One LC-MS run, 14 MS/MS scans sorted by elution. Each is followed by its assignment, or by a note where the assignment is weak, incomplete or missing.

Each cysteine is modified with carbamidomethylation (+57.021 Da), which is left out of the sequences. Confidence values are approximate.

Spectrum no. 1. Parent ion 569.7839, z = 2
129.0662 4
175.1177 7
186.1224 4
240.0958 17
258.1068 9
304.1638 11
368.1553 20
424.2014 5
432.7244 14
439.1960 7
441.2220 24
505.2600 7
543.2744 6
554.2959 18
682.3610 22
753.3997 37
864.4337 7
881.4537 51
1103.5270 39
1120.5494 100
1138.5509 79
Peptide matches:
1. EQQAQLHER 0.99
Modifications: none
Monoisotopic mass: 1137.5527 Da
Mass error: +0.5 ppm
Intensity explained: 68%
Fragment matches: 1138.5509 [parent], 881.4537 [y7], 753.3997 [y6], 441.2220 [y3], 682.3610 [y5], 368.1553 [b3-H2O], 554.2959 [y4], 240.0958 [b2-H2O], 432.7244 [y7-NH3^2+], 304.1638 [y2], 258.1068 [b2], 175.1177 [y1], 864.4337 [y7-NH3], 505.2600 [y8^2+], 439.1960 [b4-H2O]

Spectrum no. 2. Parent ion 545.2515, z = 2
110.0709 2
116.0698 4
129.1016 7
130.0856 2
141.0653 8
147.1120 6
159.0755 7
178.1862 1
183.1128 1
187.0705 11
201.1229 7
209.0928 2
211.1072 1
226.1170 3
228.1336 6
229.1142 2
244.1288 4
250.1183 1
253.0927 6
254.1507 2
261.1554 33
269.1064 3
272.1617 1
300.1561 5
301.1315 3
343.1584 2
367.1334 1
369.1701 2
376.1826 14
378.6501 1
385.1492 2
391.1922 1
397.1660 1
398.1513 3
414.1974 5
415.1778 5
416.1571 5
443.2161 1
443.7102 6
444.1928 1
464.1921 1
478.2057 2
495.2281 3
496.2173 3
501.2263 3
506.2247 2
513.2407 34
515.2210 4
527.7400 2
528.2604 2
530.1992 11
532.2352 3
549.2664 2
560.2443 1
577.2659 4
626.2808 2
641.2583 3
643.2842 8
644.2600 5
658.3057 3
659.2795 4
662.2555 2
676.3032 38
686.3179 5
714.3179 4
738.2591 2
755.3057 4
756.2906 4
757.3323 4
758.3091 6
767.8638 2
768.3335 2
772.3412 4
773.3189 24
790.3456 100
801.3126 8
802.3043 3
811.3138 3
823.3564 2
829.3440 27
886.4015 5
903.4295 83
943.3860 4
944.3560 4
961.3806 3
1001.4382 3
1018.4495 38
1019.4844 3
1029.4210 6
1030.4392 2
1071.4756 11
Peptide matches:
1. ADINYHDNK 0.99
Modifications: none
Monoisotopic mass: 1088.4887 Da
Mass error: -0.2 ppm
Intensity explained: 77%
Fragment matches: 790.3456 [y6], 903.4295 [y7], 1018.4495 [y8], 676.3032 [y5], 513.2407 [y4], 261.1554 [y2], 829.3440 [b7], 773.3189 [y6-NH3], 376.1826 [y3], 187.0705 [b2], 530.1992 [internal NYHD], 129.1016 [y1-H2O], 159.0755 [a2], 443.7102 [y7-NH3^2+], 253.0927 [internal HD], 147.1120 [y1], 228.1336 [internal IN], 414.1974 [b4], 416.1571 [internal YHD], 415.1778 [b7^2+], 886.4015 [y7-NH3], 300.1561 [b3], 244.1288 [y2-NH3], 577.2659 [b5], 714.3179 [b6], 659.2795 [y5-NH3], 772.3412 [y6-H2O], 943.3860 [b8], 495.2281 [y4-H2O], 496.2173 [y4-NH3], 1001.4382 [y8-NH3], 301.1315 [internal YH], 110.0709 [immonium H], 549.2664 [a5], 130.0856 [y1-NH3], 343.1584 [internal DIN], 506.2247 [internal DINY], 443.2161 [y7-H2O^2+], 397.1660 [b4-NH3], 367.1334 [internal HDN], 272.1617 [a3]

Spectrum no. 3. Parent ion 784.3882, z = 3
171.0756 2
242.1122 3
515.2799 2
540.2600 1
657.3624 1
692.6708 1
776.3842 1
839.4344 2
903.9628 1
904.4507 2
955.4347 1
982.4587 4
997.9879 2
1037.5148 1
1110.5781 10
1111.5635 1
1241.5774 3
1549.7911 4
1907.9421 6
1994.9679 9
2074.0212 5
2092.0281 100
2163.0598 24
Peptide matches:
1. TSAPSTEQGRPEPPTSAAAPAEAK 0.90
Modifications: none
Monoisotopic mass: 2350.1401 Da
Mass error: +1.1 ppm
Intensity explained: 93%
Source protein: Eukaryotic translation initiation factor 4E1 (eIF4E1, P48598)
Residues: 20-43
Fragment matches: 2092.0281 [y21], 2163.0598 [y22], 1110.5781 [y12], 1994.9679 [y20], 1907.9421 [y19], 2074.0212 [y21-H2O], 1549.7911 [y16], 242.1122 [b3-H2O], 1241.5774 [b12], 171.0756 [b2-H2O], 515.2799 [y5], 839.4344 [y17^2+], 997.9879 [y20^2+], 903.9628 [y18^2+], 657.3624 [y7], 1037.5148 [y21-H2O^2+]

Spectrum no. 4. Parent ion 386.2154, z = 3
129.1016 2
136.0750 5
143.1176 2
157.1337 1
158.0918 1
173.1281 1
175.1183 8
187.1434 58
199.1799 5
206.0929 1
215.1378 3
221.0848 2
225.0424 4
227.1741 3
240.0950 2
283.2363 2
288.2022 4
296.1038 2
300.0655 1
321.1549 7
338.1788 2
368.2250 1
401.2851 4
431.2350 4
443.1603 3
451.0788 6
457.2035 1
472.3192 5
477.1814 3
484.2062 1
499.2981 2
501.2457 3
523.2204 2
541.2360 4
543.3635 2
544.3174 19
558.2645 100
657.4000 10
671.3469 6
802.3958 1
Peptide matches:
1. IIQEEQQLR 0.90
Modifications: none
Monoisotopic mass: 1155.6248 Da
Mass error: -0.4 ppm
Intensity explained: 14%
Source protein: Muscle-specific protein 300 kDa (Msp300, M9MRD1)
Residues: 8318-8326
Fragment matches: 544.3174 [y4], 175.1183 [y1], 199.1799 [a2], 288.2022 [y2], 227.1741 [b2], 802.3958 [y6], 158.0918 [y1-NH3]

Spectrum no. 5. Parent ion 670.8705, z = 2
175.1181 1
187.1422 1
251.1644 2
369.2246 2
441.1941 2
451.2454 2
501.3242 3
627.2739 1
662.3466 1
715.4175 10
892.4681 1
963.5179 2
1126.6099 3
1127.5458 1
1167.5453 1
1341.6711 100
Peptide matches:
1. TIYASTVVHPPR 0.90
Modifications: none
Monoisotopic mass: 1339.7248 Da
Mass error: +1.2 ppm
Intensity explained: 8%
Source protein: Neural/ectodermal development factor IMP-L2 (ImpL2, Q09024)
Residues: 147-158
Fragment matches: 1126.6099 [y10], 369.2246 [y3], 963.5179 [y9], 187.1422 [a2], 662.3466 [parent-NH3^2+], 175.1181 [y1]

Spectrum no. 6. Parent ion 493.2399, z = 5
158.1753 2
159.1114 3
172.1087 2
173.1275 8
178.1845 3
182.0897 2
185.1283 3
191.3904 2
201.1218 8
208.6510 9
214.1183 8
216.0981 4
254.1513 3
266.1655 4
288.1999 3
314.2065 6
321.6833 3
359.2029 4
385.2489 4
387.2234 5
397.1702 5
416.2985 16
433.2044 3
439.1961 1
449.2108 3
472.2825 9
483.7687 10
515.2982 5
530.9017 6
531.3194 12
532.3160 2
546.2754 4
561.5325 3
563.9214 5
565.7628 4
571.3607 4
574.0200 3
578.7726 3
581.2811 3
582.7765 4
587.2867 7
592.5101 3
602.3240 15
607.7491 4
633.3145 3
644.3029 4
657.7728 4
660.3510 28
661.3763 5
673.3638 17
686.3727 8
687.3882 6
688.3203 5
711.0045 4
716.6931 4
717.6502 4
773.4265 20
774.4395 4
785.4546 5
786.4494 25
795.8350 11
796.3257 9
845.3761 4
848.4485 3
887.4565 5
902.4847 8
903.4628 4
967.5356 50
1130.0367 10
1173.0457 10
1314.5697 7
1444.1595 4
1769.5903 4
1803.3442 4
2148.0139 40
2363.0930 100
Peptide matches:
1. VSQHLDHDNEHTFEIEDLRK 0.90
Modifications: none
Monoisotopic mass: 2461.1622 Da
Mass error: +0.4 ppm
Intensity explained: 36%
Source protein: Calcium binding EF-hand protein (NUCB1, O16124)
Residues: 132-151
Fragment matches: 2363.0930 [y19], 2148.0139 [y17], 416.2985 [y3], 531.3194 [y4], 1173.0457 [y19-H2O^2+], 1130.0367 [y18-NH3^2+], 208.6510 [y3^2+], 902.4847 [y7], 387.2234 [y6^2+], 563.9214 [b14^3+], 845.3761 [b14^2+], 266.1655 [y4^2+], 159.1114 [a2], 321.6833 [y5-H2O^2+]

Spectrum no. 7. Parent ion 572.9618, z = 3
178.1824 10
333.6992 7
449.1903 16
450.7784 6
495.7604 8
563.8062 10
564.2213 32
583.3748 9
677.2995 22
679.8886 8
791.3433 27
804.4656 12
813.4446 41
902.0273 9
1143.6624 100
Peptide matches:
1. KVNQITELNLDNCR 0.90
Modifications: only the fixed ones
Monoisotopic mass: 1715.8625 Da
Mass error: +0.6 ppm
Intensity explained: 46%
Fragment matches: 813.4446 [b7], 564.2213 [y4], 791.3433 [y6], 677.2995 [y5], 449.1903 [y3], 333.6992 [b6-H2O^2+]

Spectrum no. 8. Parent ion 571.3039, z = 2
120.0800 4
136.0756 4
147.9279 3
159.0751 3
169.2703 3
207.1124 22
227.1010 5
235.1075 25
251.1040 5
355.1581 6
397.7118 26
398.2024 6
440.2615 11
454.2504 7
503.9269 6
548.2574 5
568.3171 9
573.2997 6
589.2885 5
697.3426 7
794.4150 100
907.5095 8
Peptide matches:
1. SFLPEQPAPR 0.90
Modifications: none
Monoisotopic mass: 1140.5928 Da
Mass error: +0.4 ppm
Intensity explained: 78%
Source protein: SD27713p (Q5U1E3)
Residues: 76-85
Fragment matches: 794.4150 [y7], 397.7118 [y7^2+], 235.1075 [b2], 207.1124 [a2], 440.2615 [y4], 568.3171 [y5], 454.2504 [y8^2+], 355.1581 [internal PEQ], 227.1010 [internal PE], 120.0800 [immonium F]

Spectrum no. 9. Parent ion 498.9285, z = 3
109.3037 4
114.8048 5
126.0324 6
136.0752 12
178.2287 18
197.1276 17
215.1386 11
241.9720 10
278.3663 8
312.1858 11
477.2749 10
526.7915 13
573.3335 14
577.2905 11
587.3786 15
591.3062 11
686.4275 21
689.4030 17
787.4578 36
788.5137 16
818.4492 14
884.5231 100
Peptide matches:
1. EIAEAYEVLSDKK 0.90
Modifications: none
Monoisotopic mass: 1493.7613 Da
Mass error: +1.6 ppm
Intensity explained: 23%
Source protein: DnaJ protein homolog 1 (DnaJ-1, Q24133)
Residues: 47-59
Fragment matches: 573.3335 [y5-NH3], 818.4492 [y7], 526.7915 [y9^2+], 136.0752 [immonium Y], 591.3062 [y10^2+], 215.1386 [a2], 477.2749 [y4]

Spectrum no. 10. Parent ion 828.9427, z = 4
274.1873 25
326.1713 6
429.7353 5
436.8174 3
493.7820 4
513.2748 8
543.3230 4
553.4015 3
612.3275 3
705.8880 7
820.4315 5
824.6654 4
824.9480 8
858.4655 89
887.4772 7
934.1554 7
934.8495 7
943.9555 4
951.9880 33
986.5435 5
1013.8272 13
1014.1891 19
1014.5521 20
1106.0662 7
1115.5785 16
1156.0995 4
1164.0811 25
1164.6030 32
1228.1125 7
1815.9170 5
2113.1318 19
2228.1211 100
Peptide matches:
1. QIRDPPEGDVIRPSNVEPIDVKPTVTADVR 0.90
Modifications: none
Monoisotopic mass: 3311.7474 Da
Mass error: -1.7 ppm
Intensity explained: 70%
Fragment matches: 2228.1211 [b20], 858.4655 [y8], 951.9880 [b17^2+], 274.1873 [y2], 1164.0811 [b21^2+], 2113.1318 [b19], 513.2748 [b4], 934.1554 [y26^3+], 705.8880 [y13^2+], 887.4772 [b16^2+], 1106.0662 [b20-NH3^2+], 326.1713 [internal VEP], 429.7353 [y8^2+], 986.5435 [y9], 543.3230 [y10^2+], 493.7820 [y9^2+]

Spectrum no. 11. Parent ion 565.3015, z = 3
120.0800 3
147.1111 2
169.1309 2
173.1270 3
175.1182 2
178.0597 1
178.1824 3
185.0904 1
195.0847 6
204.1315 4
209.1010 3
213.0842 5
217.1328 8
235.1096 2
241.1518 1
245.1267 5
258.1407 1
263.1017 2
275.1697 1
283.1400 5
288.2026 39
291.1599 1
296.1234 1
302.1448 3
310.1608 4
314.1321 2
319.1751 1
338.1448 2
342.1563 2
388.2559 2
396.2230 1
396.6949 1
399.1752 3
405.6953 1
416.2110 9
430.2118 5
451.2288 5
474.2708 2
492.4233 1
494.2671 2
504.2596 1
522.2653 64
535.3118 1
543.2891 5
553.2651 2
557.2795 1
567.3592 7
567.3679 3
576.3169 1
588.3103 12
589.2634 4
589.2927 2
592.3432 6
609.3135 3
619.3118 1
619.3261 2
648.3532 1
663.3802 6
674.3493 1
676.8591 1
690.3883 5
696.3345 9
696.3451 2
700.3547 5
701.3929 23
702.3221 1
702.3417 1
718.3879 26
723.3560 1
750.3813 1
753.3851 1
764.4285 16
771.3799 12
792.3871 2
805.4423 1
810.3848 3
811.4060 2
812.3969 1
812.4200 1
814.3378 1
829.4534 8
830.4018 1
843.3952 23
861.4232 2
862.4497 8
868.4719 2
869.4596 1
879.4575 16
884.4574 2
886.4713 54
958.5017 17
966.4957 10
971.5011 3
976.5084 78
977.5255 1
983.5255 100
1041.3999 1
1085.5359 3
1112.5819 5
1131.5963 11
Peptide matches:
1. HAELAPVPDTAGFIQK 0.99
Modifications: none
Monoisotopic mass: 1692.8835 Da
Mass error: -0.5 ppm
Intensity explained: 37%
Fragment matches: 976.5084 [y9], 522.2653 [b5], 718.3879 [b7], 958.5017 [y9-H2O], 879.4575 [y8], 764.4285 [y7], 592.3432 [y5], 663.3802 [y6], 690.3883 [a7], 451.2288 [b4], 310.1608 [b6^2+], 589.2634 [internal PDTAGF], 120.0800 [immonium F], 209.1010 [b2], 147.1111 [y1], 338.1448 [b3], 494.2671 [a5], 314.1321 [internal PDT], 619.3261 [b6], 388.2559 [y3], 504.2596 [b5-H2O], 275.1697 [y2], 258.1407 [y2-NH3], 296.1234 [internal PDT-H2O]
Likely co-fragmented peptide: GHFGPINSLAFHPDGK (3+, m/z 565.29): 204.1315 [y2], 342.1563 [b3], 399.1752 [b4], 416.2110 [y4], 609.3135 [b6], 723.3560 [b7], 771.3799 [y7], 810.3848 [b8], 884.4574 [y8], 1085.5359 [y10]

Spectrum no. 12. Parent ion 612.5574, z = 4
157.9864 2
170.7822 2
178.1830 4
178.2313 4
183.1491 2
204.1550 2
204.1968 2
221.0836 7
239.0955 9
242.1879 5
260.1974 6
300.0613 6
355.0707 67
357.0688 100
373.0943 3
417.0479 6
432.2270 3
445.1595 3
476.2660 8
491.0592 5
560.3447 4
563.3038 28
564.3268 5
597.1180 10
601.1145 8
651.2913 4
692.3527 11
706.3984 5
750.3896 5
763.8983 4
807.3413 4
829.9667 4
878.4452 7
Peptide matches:
1. IKPLNGVFHIYENDDESSEIK 0.90
Modifications: none
Monoisotopic mass: 2446.2016 Da
Mass error: -0.5 ppm
Intensity explained: 21%
Fragment matches: 563.3038 [y5], 692.3527 [y6], 476.2660 [y4], 878.4452 [b15^2+], 260.1974 [y2], 706.3984 [b12^2+], 242.1879 [b2], 560.3447 [b10^2+]

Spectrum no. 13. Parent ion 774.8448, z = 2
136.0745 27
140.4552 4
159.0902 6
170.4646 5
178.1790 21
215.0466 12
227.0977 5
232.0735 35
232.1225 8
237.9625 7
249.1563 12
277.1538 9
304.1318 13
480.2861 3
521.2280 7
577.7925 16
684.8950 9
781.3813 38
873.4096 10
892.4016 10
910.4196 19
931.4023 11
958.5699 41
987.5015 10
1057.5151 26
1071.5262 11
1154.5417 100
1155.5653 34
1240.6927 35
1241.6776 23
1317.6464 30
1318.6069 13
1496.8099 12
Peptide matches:
1. ACYPFEPQFFDK 0.90
Modifications: only the fixed ones
Monoisotopic mass: 1547.6755 Da
Mass error: -0.3 ppm
Intensity explained: 35%
Fragment matches: 1154.5417 [y9], 781.3813 [y6], 232.0735 [b2], 136.0745 [immonium Y], 910.4196 [y7]

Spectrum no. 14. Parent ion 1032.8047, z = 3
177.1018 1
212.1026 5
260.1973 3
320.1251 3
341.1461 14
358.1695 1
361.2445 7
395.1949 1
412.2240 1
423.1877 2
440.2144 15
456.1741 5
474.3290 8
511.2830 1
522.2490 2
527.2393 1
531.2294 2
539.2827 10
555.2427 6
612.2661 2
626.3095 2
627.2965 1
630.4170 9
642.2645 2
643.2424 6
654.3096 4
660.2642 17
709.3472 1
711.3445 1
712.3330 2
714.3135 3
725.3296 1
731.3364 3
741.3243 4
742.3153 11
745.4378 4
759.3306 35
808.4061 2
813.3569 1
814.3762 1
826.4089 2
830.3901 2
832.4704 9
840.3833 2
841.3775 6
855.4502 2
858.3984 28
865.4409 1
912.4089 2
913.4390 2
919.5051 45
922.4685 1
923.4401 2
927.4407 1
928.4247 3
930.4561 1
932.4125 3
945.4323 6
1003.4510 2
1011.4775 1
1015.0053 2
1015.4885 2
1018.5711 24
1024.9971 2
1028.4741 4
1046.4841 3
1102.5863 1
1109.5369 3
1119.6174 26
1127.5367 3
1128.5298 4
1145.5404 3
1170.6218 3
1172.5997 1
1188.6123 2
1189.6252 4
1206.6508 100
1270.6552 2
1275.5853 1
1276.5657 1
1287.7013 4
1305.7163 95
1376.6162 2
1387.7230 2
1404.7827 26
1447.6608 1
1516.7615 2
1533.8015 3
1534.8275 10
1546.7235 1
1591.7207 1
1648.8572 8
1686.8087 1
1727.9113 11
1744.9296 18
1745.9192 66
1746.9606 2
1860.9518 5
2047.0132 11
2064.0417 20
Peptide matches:
1. M(ox)ASSFPNPATTMAQVVATSNAAGTTGYDYR 0.35
2. MASSFPNPATTM(ox)AQVVATSNAAGTTGYDYR 0.25
Fragment matches for the first candidate: 932.4125 [y8], 1003.4510 [y9], 1376.6162 [y13], 1011.4775 [parent-CH4SO^3+], 814.3762 [y16-H2O^2+], 1447.6608 [y14], 1546.7235 [y15], 1275.5853 [y12]
Likely co-fragmented peptide: GFDPNEVVSTVSSDGVLTLK (2+, m/z 1032.53): 260.1973 [y2], 320.1251 [b3], 361.2445 [y3], 474.3290 [y4], 660.2642 [b6], 759.3306 [b7], 945.4323 [b9], 1046.4841 [b10]

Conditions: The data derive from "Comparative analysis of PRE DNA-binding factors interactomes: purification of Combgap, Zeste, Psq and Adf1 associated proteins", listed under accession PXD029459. Sample from Drosophila melanogaster. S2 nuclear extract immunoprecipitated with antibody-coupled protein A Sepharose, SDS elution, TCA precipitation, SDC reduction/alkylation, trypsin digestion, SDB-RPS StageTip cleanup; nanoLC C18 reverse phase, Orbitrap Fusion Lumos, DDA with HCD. Sample conditions: strain: S2 cells; material: nuclear extract; extract: immunoprecipitation eluate. The proteins had been digested by trypsin. The measurements were made on Orbitrap Fusion Lumos.